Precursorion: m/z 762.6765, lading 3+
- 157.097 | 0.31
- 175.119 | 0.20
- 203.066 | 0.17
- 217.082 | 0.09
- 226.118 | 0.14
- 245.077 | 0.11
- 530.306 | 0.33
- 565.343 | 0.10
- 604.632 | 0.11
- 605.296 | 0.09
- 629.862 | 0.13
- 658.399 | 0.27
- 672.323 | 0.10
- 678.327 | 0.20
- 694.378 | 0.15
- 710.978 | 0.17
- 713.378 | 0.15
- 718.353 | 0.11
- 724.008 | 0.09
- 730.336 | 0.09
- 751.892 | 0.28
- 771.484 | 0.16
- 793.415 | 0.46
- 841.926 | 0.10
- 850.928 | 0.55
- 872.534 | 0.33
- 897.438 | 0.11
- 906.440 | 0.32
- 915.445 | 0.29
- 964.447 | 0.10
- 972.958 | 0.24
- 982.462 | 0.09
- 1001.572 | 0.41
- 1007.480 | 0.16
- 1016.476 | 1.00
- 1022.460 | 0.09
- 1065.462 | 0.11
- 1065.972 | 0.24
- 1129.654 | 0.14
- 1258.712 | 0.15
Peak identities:
ion	m/z
y1 +R	175.119
y4 +NQL	530.306
y5 +K	658.399
y6 +L	771.484
y7 +T	872.534
y8 +E	1001.572
y9 +K	1129.654
y9^2	565.343
y10 +E	1258.712
y10^2	629.862
y11^2 +E	694.378
y12^2 +D	751.892
y15^2 +EDT(ph)	964.447
y17^2 +SD	1065.462
b2 +GV	157.097
y13-98^2	793.415
y14-98^2	850.928
y15-98^2	915.445
y16-98^2	972.958
y17-98^2	1016.476
b3-18	226.118
b18-98^2	1007.480
int. SD	203.066
int. DE-28	217.082
int. DE	245.077
y17^2 M+1	1065.972
Likeliest peptide: GVSDEDT(ph)DEEKETLKNQLR (0.99)
Formula: C89H149N26O42P
Calculated monoisotopic mass: 2285.0060 Da
Precursor mass error: +0.7 ppm
Bond coverage: 12 of 18
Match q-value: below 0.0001
Taxon: Mus musculus
Measured neutral mass: 2285.008 Da

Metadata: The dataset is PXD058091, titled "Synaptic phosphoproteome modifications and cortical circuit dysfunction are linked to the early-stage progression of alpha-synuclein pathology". This sample is of Mus musculus origin. Experimental condition: strain: C57; material: sensorimotor cortex homogenate; treatment: alpha-synuclein preformed fibrils; time: 3 months post-injection; extract: phosphopeptide enrichment (PolyMAC). Proteins were cut into peptides with trypsin. The spectra come from Orbitrap Fusion Lumos, and fragmentation was by HCD.